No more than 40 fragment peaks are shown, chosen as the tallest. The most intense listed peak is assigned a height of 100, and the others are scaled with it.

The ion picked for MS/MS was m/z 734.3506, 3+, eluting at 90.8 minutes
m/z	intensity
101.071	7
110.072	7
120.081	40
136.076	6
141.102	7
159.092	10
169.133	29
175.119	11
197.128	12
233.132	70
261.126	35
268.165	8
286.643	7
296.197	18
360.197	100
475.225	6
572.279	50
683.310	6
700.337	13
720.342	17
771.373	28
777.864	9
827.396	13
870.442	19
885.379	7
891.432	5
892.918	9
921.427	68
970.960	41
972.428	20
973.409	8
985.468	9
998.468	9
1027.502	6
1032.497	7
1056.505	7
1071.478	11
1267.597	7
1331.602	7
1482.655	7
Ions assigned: 101.071: imm(Q), 120.081: imm(F), 175.119: y1, 197.128: b2-CH4SO, 233.132: a2, 261.126: b2, 286.643: y5(2+), 296.197: b3-CH4SO, 360.197: b3, 475.225: y4, 572.279: y5, 683.310: y6-NH3, 700.337: y6, 771.373: y7, 777.864: y14(2+), 827.396: y15(2+), 870.442: y8, 885.379: b8, 892.918: y16(2+), 921.427: y17(2+), 970.960: y18(2+), 985.468: y9, 998.468: b9, 1027.502: y19(2+), 1056.505: y10, 1267.597: b12-CH4SO, 1331.602: b12
Call: M[Oxidation]LVGMVDTIFADVAQPDQGR with a sodium ion in place of a proton (+21.982 Da) (unlocalised)
Posterior probability: 90%
Species: Drosophila melanogaster | Precursor neutral mass: 2200.030 Da

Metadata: Sample source (organism): Drosophila melanogaster. Digestion was done with trypsin. Acquired on Q Exactive with HCD.